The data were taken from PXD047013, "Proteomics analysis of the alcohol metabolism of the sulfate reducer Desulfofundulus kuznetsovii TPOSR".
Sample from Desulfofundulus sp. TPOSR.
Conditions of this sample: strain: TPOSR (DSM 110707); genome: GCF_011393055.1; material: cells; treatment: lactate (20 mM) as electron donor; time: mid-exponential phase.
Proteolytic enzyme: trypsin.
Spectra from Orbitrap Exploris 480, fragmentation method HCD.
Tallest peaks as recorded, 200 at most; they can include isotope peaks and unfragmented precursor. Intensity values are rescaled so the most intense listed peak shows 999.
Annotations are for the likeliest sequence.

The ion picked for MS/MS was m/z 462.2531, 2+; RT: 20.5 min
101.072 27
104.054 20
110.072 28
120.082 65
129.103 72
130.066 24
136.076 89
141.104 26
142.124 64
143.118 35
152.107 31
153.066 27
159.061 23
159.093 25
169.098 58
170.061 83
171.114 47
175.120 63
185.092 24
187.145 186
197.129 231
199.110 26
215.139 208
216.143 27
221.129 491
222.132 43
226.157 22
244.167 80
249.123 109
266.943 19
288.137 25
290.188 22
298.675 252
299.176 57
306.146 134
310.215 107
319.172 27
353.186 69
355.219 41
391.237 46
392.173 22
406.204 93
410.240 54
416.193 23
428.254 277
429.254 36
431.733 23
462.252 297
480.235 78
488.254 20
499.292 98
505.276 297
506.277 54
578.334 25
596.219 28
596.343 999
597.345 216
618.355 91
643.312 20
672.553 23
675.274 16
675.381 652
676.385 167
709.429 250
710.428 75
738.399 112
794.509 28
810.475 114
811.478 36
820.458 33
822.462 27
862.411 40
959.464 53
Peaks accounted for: y1 +R 175.120, y3 +SG 319.172, y4 +S 406.204, y5 +V 505.276, y6 +I 618.355, y7 +G 675.381, y8 +F 822.462, b2 +TF 249.123, b3 +G 306.146, y5-NH3 488.254, b3-H2O 288.137, a2 221.129, p++ 462.252, imm F 120.082, a2 13C 222.132, y5 13C 506.277, y7 13C 676.385
Assignment: TFGIVSSGR
ID confidence: confident
PTMs: none; Chemical formula: C40H66N12O13; Theoretical neutral mass: 922.4872 Da; Mass error: +4.8 ppm; Bond coverage: 7 of 8; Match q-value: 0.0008; From protein: Succinate--CoA ligase [ADP-forming] subunit alpha (sucD, A0A1M6BJV2); Termini: one end was not made by the enzyme; Order not fixed by the main ion series: S7-G8